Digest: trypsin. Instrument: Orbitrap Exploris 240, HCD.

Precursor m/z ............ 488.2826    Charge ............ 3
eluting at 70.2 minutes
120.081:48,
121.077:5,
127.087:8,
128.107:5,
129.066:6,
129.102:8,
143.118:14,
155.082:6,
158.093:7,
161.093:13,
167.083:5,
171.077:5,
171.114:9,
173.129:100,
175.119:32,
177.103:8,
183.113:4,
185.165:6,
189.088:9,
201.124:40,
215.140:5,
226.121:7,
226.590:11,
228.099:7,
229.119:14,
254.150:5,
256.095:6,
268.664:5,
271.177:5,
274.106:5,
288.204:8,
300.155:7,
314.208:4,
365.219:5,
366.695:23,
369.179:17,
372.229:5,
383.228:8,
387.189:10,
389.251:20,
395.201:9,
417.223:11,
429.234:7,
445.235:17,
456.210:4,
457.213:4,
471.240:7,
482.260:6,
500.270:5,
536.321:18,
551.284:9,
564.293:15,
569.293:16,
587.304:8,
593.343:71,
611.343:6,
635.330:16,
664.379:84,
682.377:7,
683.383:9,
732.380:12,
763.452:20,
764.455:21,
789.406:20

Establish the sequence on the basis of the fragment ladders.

Precursor neutral mass is 1461.826 Da (m/z 488.2826, charge state 3+).

y ladder, read from the C-terminal end, beginning with water plus a proton (19.018):
y1 175.119: +156.101 = R
y2 288.204: +113.085 = L/I
y3 389.251: +101.047 = T
y4 536.321: +147.070 = F
y5 593.343: +57.022 = G
y6 664.379: +71.036 = A
y7 763.452: +99.073 = V
From the last y ion to the whole peptide (MH+): 699.38 = an unread stretch

The b series is read from the N-terminus and starts from a proton (1.007):
b2 201.124: +200.117 = a mass that would fit L/I + S, or T + V
b3 314.208: +113.084 = L/I
b4 429.234: +115.026 = D
b5 500.270: +71.036 = A
b6 587.304: +87.034 = S

From b 587.304, y 763.452 and the neutral mass: 113.08 = L/I

Together the steps give <gap 200.117>LDASLVAGFTLR, with each open stretch written as its mass. I and L are not distinguished.

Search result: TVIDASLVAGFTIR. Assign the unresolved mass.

200.117 = TV (calculated 200.116)
The whole peptide comes to 1461.819 Da, against 1461.826 measured.

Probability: 0.99
Ion assignments: [(175.119, "y1"), (288.204, "y2"), (389.251, "y3"), (536.321, "y4"), (268.664, "y4 2+"), (593.343, "y5"), (664.379, "y6"), (763.452, "y7"), (201.124, "b2"), (314.208, "b3"), (429.234, "b4"), (500.270, "b5"), (587.304, "b6"), (158.093, "y1-NH3"), (271.177, "y2-NH3"), (372.229, "y3-NH3"), (183.113, "b2-H2O"), (482.260, "b5-H2O"), (569.293, "b6-H2O"), (682.377, "b7-H2O"), (173.129, "a2"), (129.066, "int AG"), (143.118, "int VA-CO"), (171.114, "int VA"), (215.140, "int TI"), (229.119, "int ID"), (256.095, "int DAS-H2O"), (274.106, "int DAS"), (300.155, "int IDA"), (387.189, "int IDAS"), (120.081, "immonium F")]